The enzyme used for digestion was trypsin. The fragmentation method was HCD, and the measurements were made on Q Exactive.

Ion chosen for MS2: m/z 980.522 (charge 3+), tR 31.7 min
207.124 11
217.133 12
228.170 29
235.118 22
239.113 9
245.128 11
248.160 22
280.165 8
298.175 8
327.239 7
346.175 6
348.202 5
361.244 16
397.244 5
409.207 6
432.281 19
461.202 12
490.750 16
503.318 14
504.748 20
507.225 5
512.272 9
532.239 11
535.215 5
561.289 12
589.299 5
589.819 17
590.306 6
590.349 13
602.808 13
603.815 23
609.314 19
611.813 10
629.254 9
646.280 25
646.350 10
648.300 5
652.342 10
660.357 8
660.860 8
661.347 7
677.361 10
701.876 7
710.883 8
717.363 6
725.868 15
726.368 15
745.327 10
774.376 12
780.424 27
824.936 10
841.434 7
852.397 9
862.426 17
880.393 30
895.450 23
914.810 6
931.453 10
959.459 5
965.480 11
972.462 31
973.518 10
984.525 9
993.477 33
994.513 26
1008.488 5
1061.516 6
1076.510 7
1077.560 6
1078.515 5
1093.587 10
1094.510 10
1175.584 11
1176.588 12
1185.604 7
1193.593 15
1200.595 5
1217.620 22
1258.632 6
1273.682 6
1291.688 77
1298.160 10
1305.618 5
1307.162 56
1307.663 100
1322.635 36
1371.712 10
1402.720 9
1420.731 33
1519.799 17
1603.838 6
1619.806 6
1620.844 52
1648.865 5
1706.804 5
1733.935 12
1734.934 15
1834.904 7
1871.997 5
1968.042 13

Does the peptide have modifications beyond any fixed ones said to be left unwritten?
Yes, the peptide has oxidation to kynurenine on W21.

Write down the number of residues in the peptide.
Number of residues: 27.

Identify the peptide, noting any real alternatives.
VVKPFTDANPHITVEPTVVDW(kyn)SAALTK
Estimated confidence: 90%
Close rivals: none found

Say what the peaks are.
1307.663: y24²⁺+i
1291.688: y12
1307.162: y24²⁺
1620.844: y15
228.170: internal VK
780.424: y7
994.513: y9
646.280: internal PFTDAN
895.450: y8
603.815: b11²⁺
248.160: y2
235.118: internal PH
432.281: y4
361.244: y3
1734.934: y16+i
503.318: y5
1968.042: y18
590.349: y6
217.133: internal PF-CO
1733.935: y16
461.202: internal PFTD
1176.588: y22-NH3²⁺
207.124: internal PH-CO
245.128: internal PF
532.239: internal PFTDA
973.518: b18²⁺
824.936: b15²⁺
677.361: internal PHITVE
1093.587: y10
646.350: y12²⁺
1298.160: y24-H2O²⁺
512.272: internal PTVVD
984.525: y18²⁺
298.175: internal PTV
710.883: b13²⁺
280.165: internal PTV-H2O
660.860: b12²⁺+i
660.357: b12²⁺
327.239: b3
701.876: b13-H2O²⁺
346.175: internal PFT
1273.682: y12-H2O
1258.632: y23²⁺
397.244: internal PTVV
348.202: internal PHI
1648.865: b15

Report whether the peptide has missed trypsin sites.
No missed cleavages.

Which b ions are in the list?
b3, b11, b12, b13, b15 and b18.

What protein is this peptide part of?
Extracellular solute-binding protein family 1 (Cthe_1020, A3DE73, Acetivibrio thermocellus), residues 70 to 96.

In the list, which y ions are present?
y2, y3, y4, y5, y6, y7, y8, y9, y10, y12, y15, y16, y18, y23 and y24.